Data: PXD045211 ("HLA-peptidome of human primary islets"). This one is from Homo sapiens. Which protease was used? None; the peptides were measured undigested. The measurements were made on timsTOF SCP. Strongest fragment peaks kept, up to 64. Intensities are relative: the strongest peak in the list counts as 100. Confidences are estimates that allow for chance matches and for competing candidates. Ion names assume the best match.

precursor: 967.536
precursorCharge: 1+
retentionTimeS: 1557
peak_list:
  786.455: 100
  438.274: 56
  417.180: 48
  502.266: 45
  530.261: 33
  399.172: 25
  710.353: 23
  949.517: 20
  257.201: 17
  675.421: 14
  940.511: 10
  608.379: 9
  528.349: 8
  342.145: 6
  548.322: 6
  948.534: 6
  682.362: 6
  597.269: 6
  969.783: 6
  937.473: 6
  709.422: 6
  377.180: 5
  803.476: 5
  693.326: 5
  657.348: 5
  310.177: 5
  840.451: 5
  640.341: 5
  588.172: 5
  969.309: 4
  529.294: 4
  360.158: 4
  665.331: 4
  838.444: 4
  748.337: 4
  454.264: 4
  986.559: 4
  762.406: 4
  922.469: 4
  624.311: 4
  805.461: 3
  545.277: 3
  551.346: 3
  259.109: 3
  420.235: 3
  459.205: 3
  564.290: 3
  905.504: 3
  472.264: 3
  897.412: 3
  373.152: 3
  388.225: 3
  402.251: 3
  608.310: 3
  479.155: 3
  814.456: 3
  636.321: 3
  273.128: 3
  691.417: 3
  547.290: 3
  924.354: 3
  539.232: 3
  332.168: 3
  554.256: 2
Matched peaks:
  310.177 y2
  438.274 y3
  608.379 y5
  709.422 y6
  259.109 b2
  360.158 b3
  417.180 b4
  530.261 b5
  786.455 b7
  691.417 y6-H2O
  399.172 b4-H2O
  640.341 b6-H2O
  332.168 a3
  502.266 a5
  949.517 p-H2O
  257.201 internal KK
Proposed sequence: [-17.0265]-QFTGIKKY (confident)
Monoisotopic mass: 966.5175 Da; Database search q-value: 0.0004; Protein: ATP synthase F(0) complex subunit k, mitochondrial (ATP5MK, Q96IX5); Residues: 11-18; Organism: Homo sapiens; Neutral mass: 966.529 Da; Order taken from the database: Q1-F2